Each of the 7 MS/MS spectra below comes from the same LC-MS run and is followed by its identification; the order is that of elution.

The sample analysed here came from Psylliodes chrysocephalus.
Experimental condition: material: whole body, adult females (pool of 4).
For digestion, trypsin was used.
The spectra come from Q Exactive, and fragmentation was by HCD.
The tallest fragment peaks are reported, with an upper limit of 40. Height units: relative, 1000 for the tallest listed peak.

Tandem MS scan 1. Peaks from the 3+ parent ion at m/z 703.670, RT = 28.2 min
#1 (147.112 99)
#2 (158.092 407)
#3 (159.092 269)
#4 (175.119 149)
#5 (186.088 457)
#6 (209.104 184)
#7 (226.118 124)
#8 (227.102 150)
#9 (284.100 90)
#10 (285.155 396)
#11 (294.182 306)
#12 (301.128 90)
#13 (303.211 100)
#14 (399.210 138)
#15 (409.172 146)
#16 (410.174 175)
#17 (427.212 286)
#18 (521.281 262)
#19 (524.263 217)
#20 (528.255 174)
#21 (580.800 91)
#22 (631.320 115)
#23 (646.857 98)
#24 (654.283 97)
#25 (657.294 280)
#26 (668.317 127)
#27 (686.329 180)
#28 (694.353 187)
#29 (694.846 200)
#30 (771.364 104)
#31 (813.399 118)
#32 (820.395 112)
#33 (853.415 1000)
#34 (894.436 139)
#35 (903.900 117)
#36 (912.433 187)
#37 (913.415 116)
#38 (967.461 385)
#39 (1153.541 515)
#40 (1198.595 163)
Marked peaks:
| m/z | ion |
|---|---|
| 175.119 | y(1) |
| 399.210 | y(3) |
| 528.255 | y(4) |
| 657.294 | y(5) |
| 853.415 | y(7) |
| 427.212 | y(7)++ |
| 967.461 | y(8) |
| 1153.541 | y(9) |
| 912.433 | y(16)++ |
| 186.088 | b(2) |
| 285.155 | b(3) |
| 158.092 | a(2) |
| 301.128 | WN internal |
| 159.092 | imm. W |
Suggested sequence: NAVGNQGNTVWNPVEEHSR as its M+1 isotope [0.99]
Mods: none; Theoretical neutral mass: 2106.9831 Da; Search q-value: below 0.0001; Measured neutral mass: 2107.988 Da (M+1 peak)

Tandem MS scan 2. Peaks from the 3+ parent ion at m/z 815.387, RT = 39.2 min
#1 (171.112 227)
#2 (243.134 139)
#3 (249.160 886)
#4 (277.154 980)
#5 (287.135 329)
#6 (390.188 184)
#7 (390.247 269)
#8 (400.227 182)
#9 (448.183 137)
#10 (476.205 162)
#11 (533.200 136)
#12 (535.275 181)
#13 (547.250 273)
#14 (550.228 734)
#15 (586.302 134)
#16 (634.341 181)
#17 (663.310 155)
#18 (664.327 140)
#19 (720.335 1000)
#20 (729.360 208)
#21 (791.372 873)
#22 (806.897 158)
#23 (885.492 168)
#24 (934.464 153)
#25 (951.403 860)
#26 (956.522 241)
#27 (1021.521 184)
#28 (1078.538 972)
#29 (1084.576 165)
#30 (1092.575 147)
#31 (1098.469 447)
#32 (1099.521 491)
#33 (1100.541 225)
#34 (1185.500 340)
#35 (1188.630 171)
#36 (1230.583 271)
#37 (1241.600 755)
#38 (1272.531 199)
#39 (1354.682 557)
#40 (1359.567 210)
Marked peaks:
| m/z | ion |
|---|---|
| 550.228 | y(4) |
| 663.310 | y(5) |
| 720.335 | y(6) |
| 791.372 | y(7) |
| 951.403 | y(8) |
| 476.205 | y(8)++ |
| 1098.469 | y(9) |
| 1185.500 | y(10) |
| 1272.531 | y(11) |
| 1359.567 | y(12) |
| 171.112 | b(2) |
| 547.250 | b(5) |
| 956.522 | b(9) |
| 1084.576 | b(10) |
| 586.302 | b(11)++ |
| 533.200 | y(4)-NH3 |
| 287.135 | AQS internal |
| 448.183 | ADNF internal |
Suggested sequence: VADNFKPIAQSSSFC(+57.02)AGIC(+57.02)NEK as its M+1 isotope [0.99]
Mods: carbamidomethylation on C15 and carbamidomethylation on C19; Theoretical neutral mass: 2442.1308 Da; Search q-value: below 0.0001; Measured neutral mass: 2443.139 Da (M+1 peak)

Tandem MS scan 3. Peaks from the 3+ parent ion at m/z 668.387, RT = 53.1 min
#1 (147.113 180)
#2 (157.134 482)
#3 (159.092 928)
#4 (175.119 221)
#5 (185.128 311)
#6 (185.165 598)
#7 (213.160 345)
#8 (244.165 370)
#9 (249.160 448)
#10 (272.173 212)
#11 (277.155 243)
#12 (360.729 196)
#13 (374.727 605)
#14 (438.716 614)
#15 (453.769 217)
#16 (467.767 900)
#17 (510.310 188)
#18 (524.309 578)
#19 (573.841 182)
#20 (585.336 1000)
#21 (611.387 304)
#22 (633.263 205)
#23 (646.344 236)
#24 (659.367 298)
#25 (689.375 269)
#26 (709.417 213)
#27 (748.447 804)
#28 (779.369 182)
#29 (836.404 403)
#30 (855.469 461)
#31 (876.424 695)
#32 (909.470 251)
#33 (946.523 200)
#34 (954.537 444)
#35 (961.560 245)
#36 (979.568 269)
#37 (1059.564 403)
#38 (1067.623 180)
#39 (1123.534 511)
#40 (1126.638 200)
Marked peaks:
| m/z | ion |
|---|---|
| 147.113 | y(1) |
| 585.336 | y(6) |
| 855.469 | y(9) |
| 954.537 | y(10) |
| 1067.623 | y(11) |
| 611.387 | b(5) |
| 748.447 | b(6) |
| 374.727 | b(6)++ |
| 467.767 | b(7)++ |
| 524.309 | b(8)++ |
| 573.841 | b(9)++ |
| 185.165 | VL-CO internal |
| 213.160 | VL internal |
| 159.092 | imm. W |
Suggested sequence: LREVLHWLVGNVPGGNIK as its M+2 isotope [0.90]
Mods: none; Theoretical neutral mass: 2000.1320 Da; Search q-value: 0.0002; Measured neutral mass: 2002.139 Da (M+2 peak)

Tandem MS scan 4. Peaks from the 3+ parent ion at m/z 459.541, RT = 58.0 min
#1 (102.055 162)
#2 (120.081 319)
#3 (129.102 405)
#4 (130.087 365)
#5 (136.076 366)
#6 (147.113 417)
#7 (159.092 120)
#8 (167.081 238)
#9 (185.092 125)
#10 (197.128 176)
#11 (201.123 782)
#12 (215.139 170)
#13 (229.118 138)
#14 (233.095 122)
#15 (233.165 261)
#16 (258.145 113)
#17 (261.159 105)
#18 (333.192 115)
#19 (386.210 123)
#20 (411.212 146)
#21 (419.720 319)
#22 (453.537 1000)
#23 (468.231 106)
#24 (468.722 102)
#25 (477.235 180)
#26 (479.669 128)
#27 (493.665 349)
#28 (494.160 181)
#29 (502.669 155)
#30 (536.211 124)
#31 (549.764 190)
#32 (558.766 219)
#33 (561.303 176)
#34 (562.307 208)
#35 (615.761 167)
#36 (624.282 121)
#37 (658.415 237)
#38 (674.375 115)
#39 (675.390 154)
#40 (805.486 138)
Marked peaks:
| m/z | ion |
|---|---|
| 147.113 | y(1) |
| 419.720 | y(7)++ |
| 477.235 | y(8)++ |
| 558.766 | y(9)++ |
| 624.282 | y(10)++ |
| 129.102 | y(1)-H2O |
| 130.087 | y(1)-NH3 |
| 411.212 | y(7)-NH3++ |
| 468.231 | y(8)-H2O++ |
| 468.722 | y(8)-NH3++ |
| 549.764 | y(9)-H2O++ |
| 102.055 | a(1) |
| 233.095 | a(2) |
| 453.537 | prec-H2O+++ |
| 136.076 | imm. Y |
Suggested sequence: EMYDGIQELIK, carrying a calcium ion in place of two protons (+37.947 Da) at an undetermined site [0.90]
Measured neutral mass: 1375.601 Da

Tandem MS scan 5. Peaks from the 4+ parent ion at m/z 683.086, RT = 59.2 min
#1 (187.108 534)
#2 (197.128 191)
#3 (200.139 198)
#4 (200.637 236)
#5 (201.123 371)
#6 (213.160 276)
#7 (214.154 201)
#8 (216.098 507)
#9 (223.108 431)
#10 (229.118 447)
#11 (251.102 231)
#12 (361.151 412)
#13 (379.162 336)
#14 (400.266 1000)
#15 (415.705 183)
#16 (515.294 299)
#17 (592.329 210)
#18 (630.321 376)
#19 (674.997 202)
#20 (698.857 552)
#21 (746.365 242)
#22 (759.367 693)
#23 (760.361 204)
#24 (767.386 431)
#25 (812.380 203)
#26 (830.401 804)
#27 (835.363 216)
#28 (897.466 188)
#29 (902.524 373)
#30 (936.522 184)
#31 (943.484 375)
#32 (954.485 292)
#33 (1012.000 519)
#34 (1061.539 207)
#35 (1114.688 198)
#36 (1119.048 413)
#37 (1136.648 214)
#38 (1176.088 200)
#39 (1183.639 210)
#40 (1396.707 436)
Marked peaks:
| m/z | ion |
|---|---|
| 400.266 | y(3) |
| 200.637 | y(3)++ |
| 515.294 | y(4) |
| 630.321 | y(5) |
| 759.367 | y(6) |
| 830.401 | y(7) |
| 415.705 | y(7)++ |
| 943.484 | y(8) |
| 1396.707 | y(12) |
| 698.857 | y(12)++ |
| 767.386 | y(13)++ |
| 897.466 | y(15)++ |
| 954.485 | y(16)++ |
| 1012.000 | y(17)++ |
| 674.997 | y(17)+++ |
| 1061.539 | y(18)++ |
| 1119.048 | y(19)++ |
| 746.365 | y(19)+++ |
| 251.102 | b(2) |
| 379.162 | b(3) |
| 361.151 | b(3)-H2O |
| 223.108 | a(2) |
| 201.123 | ID-CO internal |
| 216.098 | SQ internal |
| 229.118 | ID internal |
Suggested sequence: YSQIDVDNFIHPDLQLAEDDPKR as its M+1 isotope [0.99]
Mods: none; Theoretical neutral mass: 2727.3140 Da; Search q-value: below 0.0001; Measured neutral mass: 2728.315 Da (M+1 peak)

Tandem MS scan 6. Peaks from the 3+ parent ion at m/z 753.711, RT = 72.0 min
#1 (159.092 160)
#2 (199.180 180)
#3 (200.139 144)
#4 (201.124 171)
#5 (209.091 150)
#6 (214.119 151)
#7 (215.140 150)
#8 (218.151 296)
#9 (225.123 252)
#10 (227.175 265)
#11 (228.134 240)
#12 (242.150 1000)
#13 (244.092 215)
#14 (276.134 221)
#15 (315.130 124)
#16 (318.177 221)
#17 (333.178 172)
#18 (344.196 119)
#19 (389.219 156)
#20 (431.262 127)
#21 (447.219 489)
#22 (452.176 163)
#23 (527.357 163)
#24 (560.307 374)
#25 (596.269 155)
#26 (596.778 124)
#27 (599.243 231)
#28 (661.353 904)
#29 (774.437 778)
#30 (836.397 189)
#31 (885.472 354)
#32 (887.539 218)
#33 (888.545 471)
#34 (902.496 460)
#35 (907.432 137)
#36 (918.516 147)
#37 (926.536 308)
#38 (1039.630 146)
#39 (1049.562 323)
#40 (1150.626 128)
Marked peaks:
| m/z | ion |
|---|---|
| 218.151 | y(2) |
| 333.178 | y(3) |
| 447.219 | y(4) |
| 560.307 | y(5) |
| 661.353 | y(6) |
| 774.437 | y(7) |
| 902.496 | y(8) |
| 1049.562 | y(9) |
| 242.150 | b(2) |
| 389.219 | b(3) |
| 836.397 | b(7) |
| 907.432 | b(8) |
| 200.139 | y(2)-H2O |
| 201.124 | y(2)-NH3 |
| 885.472 | y(8)-NH3 |
| 225.123 | b(2)-NH3 |
| 215.140 | LT internal |
| 228.134 | IN internal |
| 244.092 | NE internal |
| 276.134 | QF internal |
| 315.130 | NEA internal |
Suggested sequence: LQFGFNEASNTFQLTINDAK as its M+1 isotope [0.98]
Mods: none; Theoretical neutral mass: 2257.1015 Da; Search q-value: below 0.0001; Measured neutral mass: 2258.111 Da (M+1 peak)

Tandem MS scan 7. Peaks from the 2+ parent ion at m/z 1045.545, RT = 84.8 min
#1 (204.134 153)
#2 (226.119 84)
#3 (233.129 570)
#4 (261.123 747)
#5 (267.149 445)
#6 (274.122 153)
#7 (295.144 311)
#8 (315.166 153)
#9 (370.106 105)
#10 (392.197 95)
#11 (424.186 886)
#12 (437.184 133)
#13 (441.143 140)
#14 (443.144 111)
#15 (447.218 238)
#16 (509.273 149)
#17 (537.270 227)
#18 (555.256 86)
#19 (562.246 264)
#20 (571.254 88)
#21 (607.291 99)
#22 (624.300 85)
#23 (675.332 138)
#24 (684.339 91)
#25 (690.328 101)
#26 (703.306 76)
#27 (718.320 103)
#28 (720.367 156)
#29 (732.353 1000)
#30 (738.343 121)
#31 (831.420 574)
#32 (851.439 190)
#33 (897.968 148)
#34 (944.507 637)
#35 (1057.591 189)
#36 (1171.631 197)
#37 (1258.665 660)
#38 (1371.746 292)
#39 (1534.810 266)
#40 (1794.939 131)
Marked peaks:
| m/z | ion |
|---|---|
| 204.134 | y(2) |
| 447.218 | y(4) |
| 562.246 | y(5) |
| 675.332 | y(6) |
| 732.353 | y(7) |
| 944.507 | y(9) |
| 1057.591 | y(10) |
| 1171.631 | y(11) |
| 1371.746 | y(13) |
| 1534.810 | y(14) |
| 1794.939 | y(16) |
| 897.968 | y(16)++ |
| 295.144 | b(2) |
| 392.197 | b(3) |
| 555.256 | b(4) |
| 718.320 | b(5) |
| 1258.665 | b(10) |
| 315.166 | y(3)-H2O |
| 267.149 | a(2) |
| 690.328 | a(5) |
| 233.129 | PY-CO internal |
| 261.123 | PY internal |
| 424.186 | PYY internal |
| 537.270 | PYYI internal |
| 571.254 | FPYY internal |
| 624.300 | PYYIS internal |
| 738.343 | PYYISN internal |
Suggested sequence: FFPYYISNILVGLDNEGK as its M+1 isotope [0.90]
Mods: none; Theoretical neutral mass: 2088.0568 Da; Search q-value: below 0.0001; Measured neutral mass: 2089.075 Da (M+1 peak)